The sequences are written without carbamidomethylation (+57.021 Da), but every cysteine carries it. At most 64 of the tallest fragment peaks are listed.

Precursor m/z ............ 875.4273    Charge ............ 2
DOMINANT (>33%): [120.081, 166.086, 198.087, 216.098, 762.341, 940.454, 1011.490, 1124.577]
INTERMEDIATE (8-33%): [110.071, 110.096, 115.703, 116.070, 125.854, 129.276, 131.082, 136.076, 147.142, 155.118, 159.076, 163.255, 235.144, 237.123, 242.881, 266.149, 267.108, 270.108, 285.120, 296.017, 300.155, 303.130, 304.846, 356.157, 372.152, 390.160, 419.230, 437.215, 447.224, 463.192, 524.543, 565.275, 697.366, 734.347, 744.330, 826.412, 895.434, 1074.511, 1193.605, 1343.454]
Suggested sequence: ADIFLHENALSSQSAF 0.99
Elemental formula: C78H116N20O26 | Theoretical neutral mass: 1748.8370 Da | Share of listed intensity explained: 56% | Bonds covered: 9 of 15 | Cleavage: one end was not made by the enzyme
Ion assignments: 110.071 Imm-H, 120.081 Imm-F, 159.076 a2, 166.086 y1, 198.087 int(SQ-H2O), 216.098 int(SQ), 237.123 y2, 267.108 int(HE), 285.120 int(SSQ-H2O), 300.155 b3, 303.130 int(SSQ), 390.160 int(SSQS), 419.230 a4, 447.224 b4, 697.366 b6, 826.412 b7, 940.454 b8, 1011.490 b9, 1124.577 b10, 1193.605 b11-H2O

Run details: The digest was prepared with trypsin. Acquired on Q Exactive.